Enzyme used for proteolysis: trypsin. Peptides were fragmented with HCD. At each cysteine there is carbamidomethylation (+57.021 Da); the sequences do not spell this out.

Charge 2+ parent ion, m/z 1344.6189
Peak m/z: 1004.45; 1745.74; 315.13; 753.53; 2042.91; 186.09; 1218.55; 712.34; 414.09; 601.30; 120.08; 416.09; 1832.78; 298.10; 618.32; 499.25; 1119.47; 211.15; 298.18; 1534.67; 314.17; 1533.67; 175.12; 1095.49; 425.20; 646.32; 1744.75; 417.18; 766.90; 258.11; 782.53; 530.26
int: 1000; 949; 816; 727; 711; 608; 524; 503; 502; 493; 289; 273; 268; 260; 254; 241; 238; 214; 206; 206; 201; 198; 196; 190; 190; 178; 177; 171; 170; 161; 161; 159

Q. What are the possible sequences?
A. GQELAFPLSPDWQ[+0.9840]VDYESYTWR
Posterior probability: 98%

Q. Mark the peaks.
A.
mz,ion
120.08,immonium F
175.12,y1
186.09,b2
211.15,internal PL
258.11,internal QE
298.10,b3-NH3
298.18,internal PLS
314.17,internal ELA
315.13,b3
499.25,b5
618.32,a6
646.32,b6
712.34,y5
1004.45,y7
1095.49,y17++
1119.47,y8
1218.55,y9
1533.67,y11
1534.67,y11 iso1
1745.74,y13
1832.78,y14
2042.91,y16

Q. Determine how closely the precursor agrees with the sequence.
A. Taking 1344.6163 as the calculated m/z, the error equals +2.0 ppm.

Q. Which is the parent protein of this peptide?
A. Elongation factor 1-gamma (EEF1G, P26641, Homo sapiens), residues 379 to 400.

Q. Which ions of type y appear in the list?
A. y1, y5, y7, y8, y9, y11, y13, y14, y16 and y17.

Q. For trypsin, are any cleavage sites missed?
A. Zero missed sites.